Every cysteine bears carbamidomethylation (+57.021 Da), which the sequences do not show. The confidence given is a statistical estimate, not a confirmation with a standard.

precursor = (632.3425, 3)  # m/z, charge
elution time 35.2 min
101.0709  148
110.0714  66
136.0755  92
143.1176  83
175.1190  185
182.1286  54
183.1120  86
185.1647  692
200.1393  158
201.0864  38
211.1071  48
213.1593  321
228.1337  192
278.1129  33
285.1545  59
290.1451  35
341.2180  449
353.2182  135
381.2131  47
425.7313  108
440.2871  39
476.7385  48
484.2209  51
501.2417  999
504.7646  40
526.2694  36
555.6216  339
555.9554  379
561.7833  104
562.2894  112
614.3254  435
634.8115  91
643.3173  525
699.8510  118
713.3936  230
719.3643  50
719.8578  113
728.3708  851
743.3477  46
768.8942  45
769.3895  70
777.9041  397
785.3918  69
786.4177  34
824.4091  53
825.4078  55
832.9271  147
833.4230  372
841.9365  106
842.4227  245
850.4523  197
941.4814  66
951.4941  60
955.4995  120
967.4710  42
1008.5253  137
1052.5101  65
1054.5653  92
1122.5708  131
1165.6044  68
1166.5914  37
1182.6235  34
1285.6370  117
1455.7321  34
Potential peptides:
- LVQVGIYNGTHVIPNDR (confidence 99%)
Mass error: -0.2 ppm | Intensity explained: 76% | Bond coverage: 13 of 16 | Order not fixed by the main ion series: L1-V2, G5-I6, P14-N15
Annotated peaks:
- Imm-Q, 101.0709
- Imm-H, 110.0714
- Imm-Y, 136.0755
- y1, 175.1190
- a2, 185.1647
- int. VQ-CO, 200.1393
- b2, 213.1593
- int. VQ, 228.1337
- int. YN, 278.1129
- int. QVG, 285.1545
- y2, 290.1451
- b3, 341.2180
- y7++, 425.7313
- b4, 440.2871
- y4, 501.2417
- y9++, 504.7646
- y10++, 561.7833
- y10++ isotope, 562.2894
- y5, 614.3254
- y11++, 643.3173
- y6, 713.3936
- y13-H2O++, 719.3643
- y13-NH3++, 719.8578
- y13++, 728.3708
- y14-H2O++, 768.8942
- y14-NH3++, 769.3895
- y14++, 777.9041
- y15-H2O++, 832.9271
- y7-NH3, 833.4230
- y15++, 841.9365
- y7, 850.4523
- y8, 951.4941
- y9, 1008.5253
- y10, 1122.5708
- b11-NH3, 1165.6044
- b11, 1182.6235
- y11, 1285.6370
- y13, 1455.7321

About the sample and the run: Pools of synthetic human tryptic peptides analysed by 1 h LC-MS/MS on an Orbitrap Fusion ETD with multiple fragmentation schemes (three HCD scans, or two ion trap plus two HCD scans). Sample conditions: run type: standard. Fragmentation method: HCD. Sample: chemically synthesised peptides.